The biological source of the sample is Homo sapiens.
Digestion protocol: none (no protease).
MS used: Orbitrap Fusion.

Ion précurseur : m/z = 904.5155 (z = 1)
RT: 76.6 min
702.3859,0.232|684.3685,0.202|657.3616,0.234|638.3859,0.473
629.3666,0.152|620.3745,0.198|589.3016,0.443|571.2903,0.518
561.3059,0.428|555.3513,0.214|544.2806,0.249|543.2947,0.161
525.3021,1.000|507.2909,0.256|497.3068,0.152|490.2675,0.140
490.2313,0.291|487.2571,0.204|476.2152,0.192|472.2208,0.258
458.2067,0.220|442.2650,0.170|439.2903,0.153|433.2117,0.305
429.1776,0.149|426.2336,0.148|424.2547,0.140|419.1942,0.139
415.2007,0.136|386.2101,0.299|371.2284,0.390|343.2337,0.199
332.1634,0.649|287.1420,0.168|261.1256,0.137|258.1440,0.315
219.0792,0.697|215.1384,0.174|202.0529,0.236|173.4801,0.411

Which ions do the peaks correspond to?
219.0792 (b2), 258.1440 (TGV internal), 332.1634 (b3), 371.2284 (LTGV internal), 415.2007 (b4-H2O), 419.1942 (M[+15.9949]LTG internal), 426.2336 (b5-CH4SO), 433.2117 (b4), 472.2208 (b5-H2O), 490.2313 (b5), 525.3021 (b6-CH4SO), 555.3513 (y6-H2O), 561.3059 (a6), 571.2903 (b6-H2O), 589.3016 (b6), 638.3859 (b7-CH4SO), 684.3685 (b7-H2O), 702.3859 (b7)

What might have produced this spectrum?
1. AM[+15.9949]LTGVLLA (prob. 99%)

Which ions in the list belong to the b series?
b2, b3, b4, b5, b6 and b7.

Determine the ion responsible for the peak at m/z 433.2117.
Peak at m/z 433.2117, assigned b4: the first 4 residues (AMLT), charge 1+.

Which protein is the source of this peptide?
eIF5-mimic protein 2 (BZW1, Q7L1Q6), residues 151 to 159.